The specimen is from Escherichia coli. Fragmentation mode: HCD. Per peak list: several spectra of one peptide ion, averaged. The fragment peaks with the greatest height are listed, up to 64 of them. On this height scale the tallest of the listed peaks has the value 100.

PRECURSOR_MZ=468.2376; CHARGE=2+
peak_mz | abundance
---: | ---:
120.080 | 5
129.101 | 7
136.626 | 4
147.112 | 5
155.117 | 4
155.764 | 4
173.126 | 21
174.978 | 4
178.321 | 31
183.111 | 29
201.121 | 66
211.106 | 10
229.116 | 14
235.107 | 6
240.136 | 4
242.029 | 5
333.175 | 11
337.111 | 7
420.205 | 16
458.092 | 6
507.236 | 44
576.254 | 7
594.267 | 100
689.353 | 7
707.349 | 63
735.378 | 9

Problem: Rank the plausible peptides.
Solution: EVLSSSGEK
Confidence: 99%

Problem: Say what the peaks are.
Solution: y1-H2O = 129.10; y1 = 147.11; a2 = 201.12; b2-H2O = 211.11; b2 = 229.12; y3 = 333.18; y4 = 420.21; y5 = 507.24; y6-H2O = 576.25; y6 = 594.27; y7 = 707.35

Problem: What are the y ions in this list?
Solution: y1, y3, y4, y5, y6 and y7.

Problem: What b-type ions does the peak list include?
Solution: b2.